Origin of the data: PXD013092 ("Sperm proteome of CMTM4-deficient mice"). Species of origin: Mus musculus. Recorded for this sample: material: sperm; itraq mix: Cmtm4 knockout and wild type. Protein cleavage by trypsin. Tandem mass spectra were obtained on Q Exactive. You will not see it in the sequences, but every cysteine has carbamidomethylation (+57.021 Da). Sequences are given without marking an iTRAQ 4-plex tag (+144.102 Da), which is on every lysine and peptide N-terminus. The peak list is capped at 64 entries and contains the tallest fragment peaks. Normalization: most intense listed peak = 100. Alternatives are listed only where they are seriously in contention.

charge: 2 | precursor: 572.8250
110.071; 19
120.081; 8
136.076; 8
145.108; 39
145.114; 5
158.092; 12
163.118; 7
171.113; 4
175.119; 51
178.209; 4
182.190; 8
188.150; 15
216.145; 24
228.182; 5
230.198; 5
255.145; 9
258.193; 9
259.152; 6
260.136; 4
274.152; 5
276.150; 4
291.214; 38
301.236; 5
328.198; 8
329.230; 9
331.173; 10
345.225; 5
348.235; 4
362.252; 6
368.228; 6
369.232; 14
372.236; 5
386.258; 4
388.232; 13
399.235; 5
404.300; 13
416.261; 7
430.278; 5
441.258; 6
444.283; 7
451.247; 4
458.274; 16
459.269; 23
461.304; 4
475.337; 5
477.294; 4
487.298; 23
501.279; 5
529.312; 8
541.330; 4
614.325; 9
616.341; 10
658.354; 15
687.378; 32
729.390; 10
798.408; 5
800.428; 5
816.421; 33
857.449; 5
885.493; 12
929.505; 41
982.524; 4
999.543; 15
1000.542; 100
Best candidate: ALEAEAAGLR - 0.99
Mods: only the fixed ones
Elemental formula: C46[13C]3H85N14[15N]O16
Error: -1.3 ppm
Protein: Myosin-14 (Myh14, Q6URW6)
Protein's organism: Mus musculus
Residues whose order the peaks leave open: none
Identified fragments: {"tag ion": 145.108, "y1-NH3+": 158.092, "internal-GL": 171.113, "y1+": 175.119, "a1+": 188.150, "b1+": 216.145, "a2+": 301.236, "y3-NH3+": 328.198, "b2+": 329.230, "y3+": 345.225, "y4-NH3+": 399.235, "y4+": 416.261, "a3+": 430.278, "b3+": 458.274, "y5+": 487.298, "b4+": 529.312, "y6+": 616.341, "b5+": 658.354, "y7+": 687.378, "b6+": 729.390, "y8-H2O+": 798.408, "b7+": 800.428, "y8+": 816.421, "b8+": 857.449, "y9+": 929.505}